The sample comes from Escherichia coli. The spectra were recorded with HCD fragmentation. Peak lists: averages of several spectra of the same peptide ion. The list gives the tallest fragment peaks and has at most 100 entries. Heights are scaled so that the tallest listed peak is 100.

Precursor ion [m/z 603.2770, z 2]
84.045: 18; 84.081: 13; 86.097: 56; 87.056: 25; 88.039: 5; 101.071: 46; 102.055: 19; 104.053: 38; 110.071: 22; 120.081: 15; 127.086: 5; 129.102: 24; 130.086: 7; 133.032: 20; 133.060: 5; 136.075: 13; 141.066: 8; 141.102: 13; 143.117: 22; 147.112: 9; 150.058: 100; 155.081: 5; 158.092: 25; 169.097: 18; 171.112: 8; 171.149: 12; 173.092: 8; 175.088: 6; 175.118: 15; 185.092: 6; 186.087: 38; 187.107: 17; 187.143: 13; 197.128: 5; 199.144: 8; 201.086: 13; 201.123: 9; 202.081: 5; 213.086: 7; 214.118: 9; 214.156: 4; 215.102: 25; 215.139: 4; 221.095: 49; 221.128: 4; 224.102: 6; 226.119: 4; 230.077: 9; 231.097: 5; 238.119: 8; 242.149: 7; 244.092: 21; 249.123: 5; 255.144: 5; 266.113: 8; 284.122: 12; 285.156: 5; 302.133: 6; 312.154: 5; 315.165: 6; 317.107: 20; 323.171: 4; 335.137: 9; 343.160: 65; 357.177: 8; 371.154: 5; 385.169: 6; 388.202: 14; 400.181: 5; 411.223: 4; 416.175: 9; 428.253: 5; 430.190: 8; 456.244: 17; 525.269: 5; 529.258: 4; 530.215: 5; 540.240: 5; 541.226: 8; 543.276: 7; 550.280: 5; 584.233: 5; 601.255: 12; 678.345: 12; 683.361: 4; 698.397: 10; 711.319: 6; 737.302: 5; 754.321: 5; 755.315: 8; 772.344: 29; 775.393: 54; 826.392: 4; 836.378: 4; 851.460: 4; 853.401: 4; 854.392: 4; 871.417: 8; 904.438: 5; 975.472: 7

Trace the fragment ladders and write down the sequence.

Neutral mass 1204.539 Da (precursor m/z 603.2770, 2+).

Beginning at water plus a proton (19.018), read the y ions from the C-terminus:
y1 150.058: +131.040 = M
y2 221.095: +71.037 = A
y3 335.137: +114.042 = N
Spacing between the final y ion and MH+: 870.41 = a gap (residues unknown)

b series | from N-terminus | start H+ (1.007):
b2 215.102: +214.095 = a gap consistent with D + V
b3 343.160: +128.058 = Q
b4 456.244: +113.084 = L/I
b5 543.276: +87.032 = S
b7 772.344: +229.068 = a gap consistent with D + N
b8 871.417: +99.073 = V
Gap from the last b ion to MH+ - H2O: 316.12 = a gap (residues unknown)

What the steps support is <gap 214.095>QLS<gap 229.068>VNAM; they leave the rest open. Mass does not tell L from I, so L stands for either.

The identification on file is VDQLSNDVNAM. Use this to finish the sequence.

VD accounts for the 214.095 gap (calc. 214.095).
ND accounts for the 229.068 gap (calc. 229.070).
Whole peptide: calculated 1204.539 Da, measured 1204.539.

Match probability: 99%
Assigned peaks: y1 at 150.058, y2 at 221.095, y3 at 335.137, b2 at 215.102, b3 at 343.160, b4 at 456.244, b5 at 543.276, b7 at 772.344, b8 at 871.417, b5-H2O at 525.269, b7-NH3 at 755.315, b8-H2O at 853.401, b8-NH3 at 854.392, a2 at 187.107, a3 at 315.165, a4 at 428.253, int. VNA at 285.156, int. SND at 317.107, int. DQL at 357.177, int. DVNA at 400.181, int. SNDV at 416.175, int. LSND at 430.190, imm. Q-NH3 at 84.045, imm. L/I at 86.097, imm. N at 87.056, imm. D at 88.039, imm. Q at 101.071, imm. M at 104.053